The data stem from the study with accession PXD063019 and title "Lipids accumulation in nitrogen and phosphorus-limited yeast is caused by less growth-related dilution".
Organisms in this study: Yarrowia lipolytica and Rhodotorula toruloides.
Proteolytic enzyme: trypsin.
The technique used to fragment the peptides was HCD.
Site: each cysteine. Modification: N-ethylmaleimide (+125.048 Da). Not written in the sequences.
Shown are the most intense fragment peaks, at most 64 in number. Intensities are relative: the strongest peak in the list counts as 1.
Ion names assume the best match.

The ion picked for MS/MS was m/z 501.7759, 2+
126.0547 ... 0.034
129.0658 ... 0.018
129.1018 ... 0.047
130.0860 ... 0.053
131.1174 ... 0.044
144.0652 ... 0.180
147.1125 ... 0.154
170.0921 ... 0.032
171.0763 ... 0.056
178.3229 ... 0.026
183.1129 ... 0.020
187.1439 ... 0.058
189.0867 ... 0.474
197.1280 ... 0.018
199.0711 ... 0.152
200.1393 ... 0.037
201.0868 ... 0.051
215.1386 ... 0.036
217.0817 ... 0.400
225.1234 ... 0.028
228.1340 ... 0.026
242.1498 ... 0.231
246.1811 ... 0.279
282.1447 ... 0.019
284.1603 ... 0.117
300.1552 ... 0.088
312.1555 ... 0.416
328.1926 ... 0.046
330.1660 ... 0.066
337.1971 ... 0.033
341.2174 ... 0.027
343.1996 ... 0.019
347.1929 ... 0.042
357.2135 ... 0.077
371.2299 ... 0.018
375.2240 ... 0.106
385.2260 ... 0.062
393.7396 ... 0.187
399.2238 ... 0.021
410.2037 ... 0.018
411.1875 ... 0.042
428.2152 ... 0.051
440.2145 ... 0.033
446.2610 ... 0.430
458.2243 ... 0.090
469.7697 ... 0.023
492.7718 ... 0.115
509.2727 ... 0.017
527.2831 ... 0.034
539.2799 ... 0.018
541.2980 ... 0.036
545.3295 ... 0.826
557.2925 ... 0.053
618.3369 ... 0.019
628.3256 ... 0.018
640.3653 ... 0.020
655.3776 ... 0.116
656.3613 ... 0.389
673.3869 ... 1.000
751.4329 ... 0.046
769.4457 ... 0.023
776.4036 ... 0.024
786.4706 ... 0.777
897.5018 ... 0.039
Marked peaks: 147.1125 [y1], 246.1811 [y2], 375.2240 [y3], 446.2610 [y4], 545.3295 [y5], 673.3869 [y6], 337.1971 [y6++], 786.4706 [y7], 393.7396 [y7++], 217.0817 [b2], 330.1660 [b3], 458.2243 [b4], 557.2925 [b5], 628.3256 [b6], 129.1018 [y1-H2O], 130.0860 [y1-NH3], 357.2135 [y3-H2O], 655.3776 [y6-H2O], 656.3613 [y6-NH3], 328.1926 [y6-H2O++], 769.4457 [y7-NH3], 385.2260 [y7-NH3++], 199.0711 [b2-H2O], 312.1555 [b3-H2O], 440.2145 [b4-H2O], 539.2799 [b5-H2O], 189.0867 [a2], 492.7718 [p-H2O++], 187.1439 [int TL-CO], 197.1280 [int TL-H2O], 200.1393 [int QV-CO], 201.0868 [int AE], 215.1386 [int TL], 228.1340 [int QV], 242.1498 [int LQ], 282.1447 [int VAE-H2O], 300.1552 [int VAE], 341.2174 [int LQV], 343.1996 [int TLQ], 399.2238 [int VAEV], 428.2152 [int QVAE]
Candidate: DTLQVAEVK
Confidence in the match: very high, 99%
Mods: none | Calculated monoisotopic mass: 1001.5393 Da | Explained intensity: 88% | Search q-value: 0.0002 | Measured neutral mass: 1001.537 Da | Residues whose order the peaks leave open: D1-T2